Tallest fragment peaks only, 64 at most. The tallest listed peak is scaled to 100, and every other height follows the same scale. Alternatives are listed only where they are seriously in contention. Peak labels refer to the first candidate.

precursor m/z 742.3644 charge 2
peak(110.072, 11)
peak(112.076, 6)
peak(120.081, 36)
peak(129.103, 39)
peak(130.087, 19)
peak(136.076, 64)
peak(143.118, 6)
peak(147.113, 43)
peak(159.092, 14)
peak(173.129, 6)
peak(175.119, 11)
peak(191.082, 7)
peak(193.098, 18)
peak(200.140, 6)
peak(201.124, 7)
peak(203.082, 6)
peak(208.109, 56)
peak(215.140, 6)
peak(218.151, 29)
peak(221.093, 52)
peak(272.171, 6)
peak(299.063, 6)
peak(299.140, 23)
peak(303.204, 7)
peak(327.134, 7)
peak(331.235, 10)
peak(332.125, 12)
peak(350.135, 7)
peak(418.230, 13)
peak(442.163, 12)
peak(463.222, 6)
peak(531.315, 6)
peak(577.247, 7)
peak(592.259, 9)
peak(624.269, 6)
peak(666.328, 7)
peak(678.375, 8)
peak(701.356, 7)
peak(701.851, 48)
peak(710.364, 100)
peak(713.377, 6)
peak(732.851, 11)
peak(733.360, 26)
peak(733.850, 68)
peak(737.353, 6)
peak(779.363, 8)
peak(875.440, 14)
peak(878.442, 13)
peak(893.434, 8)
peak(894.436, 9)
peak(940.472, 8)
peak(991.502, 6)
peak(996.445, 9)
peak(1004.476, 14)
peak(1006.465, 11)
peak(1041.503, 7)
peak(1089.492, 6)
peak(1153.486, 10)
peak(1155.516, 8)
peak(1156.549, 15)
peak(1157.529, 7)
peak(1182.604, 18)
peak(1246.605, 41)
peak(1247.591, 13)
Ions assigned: 147.113 = y1 +K; 218.151 = y2 +A; 331.235 = y3 +L; 875.440 = y7; 1004.476 = y8 +E; 1153.486 = b9; 577.247 = b9^2; 129.103 = y1-18; 130.087 = y1-17; 200.140 = y2-18; 201.124 = y2-17; 350.135 = b3-17; 463.222 = b4-17; 592.259 = b5-17; 1089.492 = b9-64; 710.364 = prec-64^2; 733.360 = prec-18^2; 733.850 = prec-17^2; 136.076 = Imm-Y
Best candidate: KSEIEYYAM(+15.99)LAK + a sodium ion in place of a proton (+21.982 Da) (site open)
Posterior probability: 0.90
Not ruled out: none
Protein: Large ribosomal subunit protein eL30 (rpl-30, Q9XWS4)

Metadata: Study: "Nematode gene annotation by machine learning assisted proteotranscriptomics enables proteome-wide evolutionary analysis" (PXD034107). Sampled organism(s): Caenorhabditis elegans. Proteins were cut into peptides with trypsin. Precursors were fragmented using HCD; instrument: Q Exactive.